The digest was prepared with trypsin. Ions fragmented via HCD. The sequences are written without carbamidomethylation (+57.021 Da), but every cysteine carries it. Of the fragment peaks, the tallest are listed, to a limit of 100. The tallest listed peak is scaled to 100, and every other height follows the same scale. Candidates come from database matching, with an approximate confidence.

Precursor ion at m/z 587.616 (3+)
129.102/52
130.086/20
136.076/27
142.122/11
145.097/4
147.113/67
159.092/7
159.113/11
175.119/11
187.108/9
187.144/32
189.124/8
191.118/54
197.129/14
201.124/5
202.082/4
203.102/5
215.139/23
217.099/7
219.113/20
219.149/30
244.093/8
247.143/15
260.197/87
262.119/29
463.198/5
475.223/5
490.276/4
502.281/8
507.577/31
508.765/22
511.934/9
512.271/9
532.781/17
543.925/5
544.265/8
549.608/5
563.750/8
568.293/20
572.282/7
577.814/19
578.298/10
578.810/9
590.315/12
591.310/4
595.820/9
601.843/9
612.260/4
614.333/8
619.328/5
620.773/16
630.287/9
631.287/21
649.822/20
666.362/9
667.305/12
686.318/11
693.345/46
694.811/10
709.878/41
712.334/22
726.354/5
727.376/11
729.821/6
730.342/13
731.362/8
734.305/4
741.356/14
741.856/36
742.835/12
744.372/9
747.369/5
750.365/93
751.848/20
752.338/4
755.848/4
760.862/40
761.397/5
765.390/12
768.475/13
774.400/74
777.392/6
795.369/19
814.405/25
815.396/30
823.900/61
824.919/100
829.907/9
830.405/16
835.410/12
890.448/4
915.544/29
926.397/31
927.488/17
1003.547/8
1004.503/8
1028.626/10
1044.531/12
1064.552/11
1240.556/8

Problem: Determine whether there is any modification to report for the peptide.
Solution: Yes, it is modified: carbamylation on the N-terminus.

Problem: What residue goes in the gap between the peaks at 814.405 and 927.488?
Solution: The distance between the peaks is 113.083, which fits the residue mass of leucine or isoleucine (L/I), 113.084.

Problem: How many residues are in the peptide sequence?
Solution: Length: 15 residues.

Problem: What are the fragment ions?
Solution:
y1-H2O	129.102
y1-NH3	130.086
immonium Y	136.076
y1	147.113
y2	260.197
b2	262.119
b4	463.198
y9²⁺	532.781
y10²⁺	568.293
y5	590.315
b11-H2O²⁺	620.773
y11²⁺	649.822
y12²⁺	693.345
y6	727.376
y13-H2O²⁺	741.356
y13-NH3²⁺	741.856
y13²⁺	750.365
y7	814.405
y14²⁺	823.900
y8	927.488
y9	1064.552
b11-H2O	1240.556

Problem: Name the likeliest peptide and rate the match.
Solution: (carb)-AFNSYAHLSHSQDIK (almost certain)

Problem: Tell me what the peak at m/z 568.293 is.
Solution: The signal at m/z 568.293 corresponds to y10²⁺, namely the last 10 residues (AHLSHSQDIK), charge 2+.